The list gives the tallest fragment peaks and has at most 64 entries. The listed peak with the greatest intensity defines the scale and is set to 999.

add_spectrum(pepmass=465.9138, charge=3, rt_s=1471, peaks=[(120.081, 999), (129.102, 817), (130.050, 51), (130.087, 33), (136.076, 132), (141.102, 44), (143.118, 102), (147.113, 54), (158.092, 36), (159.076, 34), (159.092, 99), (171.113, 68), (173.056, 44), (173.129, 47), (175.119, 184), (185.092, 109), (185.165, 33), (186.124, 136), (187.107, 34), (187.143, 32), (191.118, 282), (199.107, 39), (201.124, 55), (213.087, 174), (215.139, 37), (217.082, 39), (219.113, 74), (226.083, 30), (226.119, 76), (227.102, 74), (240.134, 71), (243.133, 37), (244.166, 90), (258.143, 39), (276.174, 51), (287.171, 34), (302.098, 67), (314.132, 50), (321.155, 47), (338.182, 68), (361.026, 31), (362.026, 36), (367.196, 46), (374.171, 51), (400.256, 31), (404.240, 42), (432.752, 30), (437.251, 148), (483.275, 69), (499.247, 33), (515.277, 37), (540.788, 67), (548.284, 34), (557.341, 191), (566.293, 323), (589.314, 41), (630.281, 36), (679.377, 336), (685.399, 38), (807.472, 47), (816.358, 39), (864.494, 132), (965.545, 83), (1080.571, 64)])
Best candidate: FAPDTGKIEVYR 99%
PTMs: none | Molecular formula: C64H98N16O19 | Monoisotopic mass: 1394.7194 Da | Precursor error: +0.1 ppm | Bond coverage: 10 of 11 | Measured neutral mass: 1394.720 Da | Termini: one end was not made by the enzyme
Peak labels: 175.119 = y1, 338.182 = y2, 437.251 = y3, 566.293 = y4, 679.377 = y5, 807.472 = y6, 404.240 = y6(2+), 864.494 = y7, 432.752 = y7(2+), 965.545 = y8, 483.275 = y8(2+), 1080.571 = y9, 540.788 = y9(2+), 589.314 = y10(2+), 219.113 = b2, 158.092 = y1-17, 321.155 = y2-17, 548.284 = y4-18, 191.118 = a2, 159.076 = int. TG, 185.092 = int. PD-28, 186.124 = int. GK, 213.087 = int. PD, 215.139 = int. IE-28, 217.082 = int. DT, 243.133 = int. IE, 287.171 = int. TGK, 400.256 = int. TGKI, 120.081 = immonium F, 136.076 = immonium Y

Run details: Sample details: organism: Alternaria alternata; material: resting conidia. The digestion used trypsin. For these measurements the instrument was Q Exactive.